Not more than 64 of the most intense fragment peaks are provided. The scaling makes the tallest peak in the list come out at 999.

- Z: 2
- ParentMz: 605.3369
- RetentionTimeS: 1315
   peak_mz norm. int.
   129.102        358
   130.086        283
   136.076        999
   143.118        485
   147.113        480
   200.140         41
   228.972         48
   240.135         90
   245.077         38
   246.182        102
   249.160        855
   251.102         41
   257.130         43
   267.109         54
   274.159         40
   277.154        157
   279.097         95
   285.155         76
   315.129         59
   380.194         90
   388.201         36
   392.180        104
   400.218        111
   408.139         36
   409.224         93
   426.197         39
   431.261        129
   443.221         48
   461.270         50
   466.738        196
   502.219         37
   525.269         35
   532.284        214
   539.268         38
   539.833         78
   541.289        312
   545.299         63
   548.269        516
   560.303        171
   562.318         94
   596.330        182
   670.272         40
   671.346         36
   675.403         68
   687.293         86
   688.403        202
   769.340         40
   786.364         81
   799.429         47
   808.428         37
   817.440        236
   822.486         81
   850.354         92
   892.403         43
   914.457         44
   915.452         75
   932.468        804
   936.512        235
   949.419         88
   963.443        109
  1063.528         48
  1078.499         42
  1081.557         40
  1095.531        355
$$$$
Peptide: MK[Methyl]NFLTGK[Methyl]DK (confidence 50%) or MK[Methyl]NFLTGKD[Methyl]K (confidence 30%)
The peaks do not settle the modification site.
Measured neutral mass: 1208.659 Da
Peak annotations (best match):
y1 +K	147.113
y4 +GK[Methyl]D	461.270
y5 +T	562.318
y6 +L	675.403
y8 +NF	936.512
b2 +MK[Methyl]	274.159
b3 +N	388.201
b9++	532.284
y1-H2O	129.102
y1-NH3	130.086
y5-NH3	545.299
b2-NH3	257.130
prec-H2O++	596.330

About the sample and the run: Recorded for this sample: organism: Metallosphaera javensis; material: whole cells; treatment: none (host monoculture). The protease here was trypsin. The measurements used Orbitrap Exploris 480 as the mass spectrometer and HCD for fragmentation.